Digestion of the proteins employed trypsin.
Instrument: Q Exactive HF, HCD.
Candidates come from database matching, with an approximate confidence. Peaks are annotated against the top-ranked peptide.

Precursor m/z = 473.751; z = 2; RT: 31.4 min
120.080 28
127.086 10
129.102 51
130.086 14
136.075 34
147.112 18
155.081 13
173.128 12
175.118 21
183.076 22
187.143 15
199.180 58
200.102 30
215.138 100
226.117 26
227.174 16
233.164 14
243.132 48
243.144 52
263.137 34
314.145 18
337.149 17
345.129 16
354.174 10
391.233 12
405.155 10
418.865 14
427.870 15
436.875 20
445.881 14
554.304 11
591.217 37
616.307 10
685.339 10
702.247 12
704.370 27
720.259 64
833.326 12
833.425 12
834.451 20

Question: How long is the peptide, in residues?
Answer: 8 residues.

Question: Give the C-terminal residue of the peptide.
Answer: F, that is, phenylalanine.

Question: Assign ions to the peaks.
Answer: y2 +PF (263.137); y3 +K (391.233); y6 +AQN (704.370); y7 +E (833.425); b2 +IE (243.132); y5-NH3 (616.307); a2 (215.138); internal AQN (314.145); immonium F (120.080)

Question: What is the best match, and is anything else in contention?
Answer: IEAQNKPF
Assignment confidence: 95%